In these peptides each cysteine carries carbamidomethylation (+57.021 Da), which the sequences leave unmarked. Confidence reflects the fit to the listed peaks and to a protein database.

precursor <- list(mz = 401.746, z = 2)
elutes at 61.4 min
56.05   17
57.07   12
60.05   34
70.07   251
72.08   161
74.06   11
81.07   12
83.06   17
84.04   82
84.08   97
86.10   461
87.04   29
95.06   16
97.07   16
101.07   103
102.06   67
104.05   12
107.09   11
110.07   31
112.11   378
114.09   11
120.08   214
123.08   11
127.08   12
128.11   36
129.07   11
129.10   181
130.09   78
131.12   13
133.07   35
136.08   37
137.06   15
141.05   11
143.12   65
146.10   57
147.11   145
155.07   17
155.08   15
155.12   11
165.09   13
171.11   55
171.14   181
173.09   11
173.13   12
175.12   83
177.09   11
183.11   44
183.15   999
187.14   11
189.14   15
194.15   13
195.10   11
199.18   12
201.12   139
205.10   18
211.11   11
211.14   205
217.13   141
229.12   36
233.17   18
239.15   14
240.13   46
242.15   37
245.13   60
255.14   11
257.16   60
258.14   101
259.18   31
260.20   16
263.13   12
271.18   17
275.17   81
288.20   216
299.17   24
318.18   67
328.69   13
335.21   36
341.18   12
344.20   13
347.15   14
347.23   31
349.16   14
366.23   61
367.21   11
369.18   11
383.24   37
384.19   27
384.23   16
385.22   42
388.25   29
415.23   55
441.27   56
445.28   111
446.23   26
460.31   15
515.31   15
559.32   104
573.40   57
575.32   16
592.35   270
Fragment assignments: {"147.11": "y(1)", "275.17": "y(2)", "388.25": "y(3)", "445.28": "y(4)", "592.35": "y(5)", "211.14": "b(2)", "415.23": "b(4)", "129.10": "y(1)-H2O", "130.09": "y(1)-NH3", "257.16": "y(2)-H2O", "258.14": "y(2)-NH3", "575.32": "y(5)-NH3", "70.07": "a(1)", "183.15": "a(2)", "143.12": "int(GL-CO)", "171.11": "int(GL)", "205.10": "int(FG)", "242.15": "int(LQ)", "299.17": "int(GLQ)", "318.18": "int(LFG)", "84.04": "Imm-Q-NH3", "84.08": "Imm-K-NH3", "86.10": "Imm-L/I", "101.07": "Imm-Q", "120.08": "Imm-F"}
Ranking:
1) [Delta:H(2)C(2)]-ALFGLQK, 0.85
Modifications: an acetaldehyde adduct on the N-terminus
Calculated monoisotopic mass: 801.4749 Da
Neutral mass: 801.477 Da
Stretches of unproven order: A1-L2

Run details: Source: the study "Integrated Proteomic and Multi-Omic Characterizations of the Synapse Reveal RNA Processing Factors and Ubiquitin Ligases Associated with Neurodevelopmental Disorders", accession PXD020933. Organisms in this study: Homo sapiens and Mus musculus. The study maps the composition of the excitatory synapse by proteomics of postsynaptic density (PSD) preparations from human iPSC-derived induced neurons and third-trimester fetal human cortex. It also maps the interactors of the neurodevelopmental disorder proteins CUL3 and DDX3X by immunoprecipitation from adult mouse cortex, with IgG as control. Sample conditions: strain: hiPSC-derived induced neurons; material: induced neurons; time: 3 weeks; extract: postsynaptic density fraction. Enzyme used for proteolysis: trypsin. Setup: Q Exactive, HCD.